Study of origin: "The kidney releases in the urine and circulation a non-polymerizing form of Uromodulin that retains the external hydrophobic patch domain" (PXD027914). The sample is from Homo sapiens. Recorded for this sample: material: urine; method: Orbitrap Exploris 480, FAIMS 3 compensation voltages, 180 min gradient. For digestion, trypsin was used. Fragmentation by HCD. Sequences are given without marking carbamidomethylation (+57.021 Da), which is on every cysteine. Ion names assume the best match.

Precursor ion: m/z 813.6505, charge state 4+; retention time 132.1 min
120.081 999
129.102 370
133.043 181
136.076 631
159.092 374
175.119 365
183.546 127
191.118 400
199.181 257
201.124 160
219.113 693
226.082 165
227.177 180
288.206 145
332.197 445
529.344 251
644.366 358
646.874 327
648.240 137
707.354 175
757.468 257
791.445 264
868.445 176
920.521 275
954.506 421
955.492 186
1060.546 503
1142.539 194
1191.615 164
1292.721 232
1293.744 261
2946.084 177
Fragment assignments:
- imm. F, 120.08
- imm. C(cam), 133.04
- imm. Y, 136.08
- y1+, 175.12
- a2+, 191.12
- int(LL-CO), 199.18
- b2+, 219.11
- int(LL), 227.18
- b3+, 332.20
- y5+, 644.37
- y10++, 646.87
- y6+, 791.45
- y7+, 954.51
- y19-NH3++, 1060.55
- y10+, 1292.72
Call: FALLMTN(+0.98)CYATPSSNATDPLKYFIIQDR (prob. 45%) / FALLMTNCYATPSSN(+0.98)ATDPLKYFIIQDR (prob. 35%) / FALLMTNCYATPSSNATDPLKYFIIQDR with an M+1 precursor (prob. 5%)
The extra dalton could be deamidation or an isotope peak.
Organism: Homo sapiens